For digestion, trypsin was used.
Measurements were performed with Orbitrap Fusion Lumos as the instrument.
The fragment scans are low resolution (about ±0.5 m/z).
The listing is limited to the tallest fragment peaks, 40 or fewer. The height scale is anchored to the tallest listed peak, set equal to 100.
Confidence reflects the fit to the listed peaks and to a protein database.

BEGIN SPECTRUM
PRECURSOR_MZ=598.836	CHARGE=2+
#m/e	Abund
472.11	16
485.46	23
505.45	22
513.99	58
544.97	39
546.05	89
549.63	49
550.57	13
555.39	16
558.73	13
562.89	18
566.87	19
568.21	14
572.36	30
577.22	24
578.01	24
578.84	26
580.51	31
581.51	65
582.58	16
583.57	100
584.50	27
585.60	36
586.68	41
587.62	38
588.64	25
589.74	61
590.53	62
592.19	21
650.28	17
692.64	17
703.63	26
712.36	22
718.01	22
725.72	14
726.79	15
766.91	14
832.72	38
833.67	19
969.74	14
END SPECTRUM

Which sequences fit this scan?
VAGHEVVGTVTK
ID confidence: near certain
Lower-ranked matches: none found

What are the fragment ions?
y9++ 485.46; y5 505.45; y10++ 513.99; y11++ 549.63; precursor-H2O++ 589.74; b7 692.64; y7 703.63; y8 832.72; y8 13C 833.67; y9 969.74

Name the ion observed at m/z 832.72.
m/z 832.72, ion y8, the last 8 residues (EVVGTVTK), charge 1+.

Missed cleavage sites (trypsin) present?
No site was missed.

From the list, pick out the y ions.
y5, y7, y8, y9, y10 and y11.

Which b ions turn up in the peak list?
b7.